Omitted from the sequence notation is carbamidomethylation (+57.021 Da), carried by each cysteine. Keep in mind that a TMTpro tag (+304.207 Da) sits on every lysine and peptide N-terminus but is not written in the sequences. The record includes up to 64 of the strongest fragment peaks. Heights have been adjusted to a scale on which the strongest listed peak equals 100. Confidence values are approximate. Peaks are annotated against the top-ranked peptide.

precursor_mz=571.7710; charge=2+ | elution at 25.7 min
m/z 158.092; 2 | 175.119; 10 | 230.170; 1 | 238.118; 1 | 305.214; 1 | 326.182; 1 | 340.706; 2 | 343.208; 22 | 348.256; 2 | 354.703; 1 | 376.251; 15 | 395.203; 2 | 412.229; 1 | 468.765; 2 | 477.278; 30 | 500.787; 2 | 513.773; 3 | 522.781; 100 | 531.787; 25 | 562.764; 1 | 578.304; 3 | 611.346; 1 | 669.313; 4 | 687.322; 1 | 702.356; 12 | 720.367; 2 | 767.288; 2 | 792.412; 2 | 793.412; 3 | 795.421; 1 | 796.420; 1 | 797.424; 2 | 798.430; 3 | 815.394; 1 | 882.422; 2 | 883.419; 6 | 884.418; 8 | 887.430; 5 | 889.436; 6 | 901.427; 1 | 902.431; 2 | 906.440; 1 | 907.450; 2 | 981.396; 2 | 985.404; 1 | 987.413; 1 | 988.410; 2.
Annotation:
* 175.119 = y1 +R
* 343.208 = y3 +PA
* 767.288 = y6 +PCS(ph)
* 376.251 = b1 +A
* 158.092 = y1-NH3
* 326.182 = y3-NH3
* 412.229 = y4-H3PO4
* 669.313 = y6-H3PO4
* 702.356 = b4-H3PO4
* 348.256 = a1
* 522.781 = p-H3PO4++
* 562.764 = p-H2O++
* 305.214 = intact tag
Plausible peptides:
- APCS(ph)PAR (95%)
Chemical formula: C38[13C]7H77N12[15N]2O16PS
Theoretical neutral mass: 1141.5276 Da
Precursor mass error: -0.1 ppm
Bonds covered: 3 of 6
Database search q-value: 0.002
Protein: Zinc finger protein with KRAB and SCAN domains 4 (ZKSCAN4, Q969J2)
Residues: 41-47
Observed mass: 1141.527 Da

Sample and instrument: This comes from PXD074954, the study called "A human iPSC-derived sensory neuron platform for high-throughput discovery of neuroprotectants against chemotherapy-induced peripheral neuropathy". Sample from Homo sapiens. Conditions of this sample: run type: fraction series; extract: Fe-NTA phosphopeptide enrichment; fraction: 21. The sample was digested using trypsin. Mass spectrometer: Orbitrap Ascend. Fragmentation method: HCD.